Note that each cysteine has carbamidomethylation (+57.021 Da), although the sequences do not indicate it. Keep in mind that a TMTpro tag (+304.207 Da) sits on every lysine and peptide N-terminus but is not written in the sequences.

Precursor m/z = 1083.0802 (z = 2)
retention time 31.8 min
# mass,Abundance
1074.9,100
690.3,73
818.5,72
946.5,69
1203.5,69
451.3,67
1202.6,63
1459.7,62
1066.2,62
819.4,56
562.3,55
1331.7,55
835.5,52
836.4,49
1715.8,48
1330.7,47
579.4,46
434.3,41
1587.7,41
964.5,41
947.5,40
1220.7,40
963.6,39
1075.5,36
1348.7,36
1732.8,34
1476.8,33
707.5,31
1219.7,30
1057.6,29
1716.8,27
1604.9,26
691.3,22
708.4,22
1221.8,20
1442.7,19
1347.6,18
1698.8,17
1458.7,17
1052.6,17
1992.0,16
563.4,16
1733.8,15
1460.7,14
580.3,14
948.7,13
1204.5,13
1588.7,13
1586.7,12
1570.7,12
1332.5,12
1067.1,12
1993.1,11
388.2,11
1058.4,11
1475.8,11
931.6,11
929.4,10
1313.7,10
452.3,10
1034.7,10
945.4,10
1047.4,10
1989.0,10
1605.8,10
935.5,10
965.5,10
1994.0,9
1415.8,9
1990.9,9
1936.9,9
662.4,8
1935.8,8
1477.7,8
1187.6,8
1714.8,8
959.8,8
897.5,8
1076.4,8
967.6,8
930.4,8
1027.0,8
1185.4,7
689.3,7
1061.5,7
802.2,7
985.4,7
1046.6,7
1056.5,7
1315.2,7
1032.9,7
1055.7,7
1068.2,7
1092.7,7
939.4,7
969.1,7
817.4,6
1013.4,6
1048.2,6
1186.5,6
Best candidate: EQQQQQQQQQQK (near certain, 99%)
PTMs: only the fixed ones; Molecular formula: C77[13C]14H151N25[15N]4O31; Explained intensity: 47%; Bonds covered: 10 of 11; Measured neutral mass: 2164.146 Da
Ions assigned: 434.3: b1, 451.3: y1, 452.3: y1 M+1, 562.3: b2, 563.4: b2 M+1, 579.4: y2, 580.3: y2 M+1, 662.4: a3, 689.3: y3-H2O, 690.3: b3, 691.3: b3 M+1, 707.5: y3, 817.4: y4-H2O, 818.5: b4, 835.5: y4, 929.4: b5-NH3, 930.4: b5-NH3 M+1, 946.5: b5, 947.5: b5 M+1, 963.6: y5, 1046.6: a6, 1056.5: b6-H2O, 1057.6: b6-NH3, 1058.4: b6-NH3 M+1, 1074.9: p-NH3^2, 1185.4: b7-NH3, 1186.5: b7-NH3 M+1, 1202.6: b7, 1219.7: y7, 1313.7: b8-NH3, 1330.7: b8, 1347.6: y8, 1458.7: b9, 1475.8: y9, 1586.7: b10, 1714.8: b11

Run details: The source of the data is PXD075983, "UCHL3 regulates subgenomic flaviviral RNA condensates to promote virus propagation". The analysed material came from Homo sapiens. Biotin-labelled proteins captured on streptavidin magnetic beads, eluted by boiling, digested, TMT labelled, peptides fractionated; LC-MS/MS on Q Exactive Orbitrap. Sample conditions: strain: HEK293; material: streptavidin pulldown of cell lysate; extract: biotinylated proteins (BASU proximity labelling, streptavidin enrichment); mixed conditions: ZIKV sfRNA-BoxB or control RNA motif, Zika virus or mock infection. Peptides were produced with trypsin as the protease. Acquisition: CID on Q Exactive HF. Expect fragment mass errors of up to 0.5 m/z.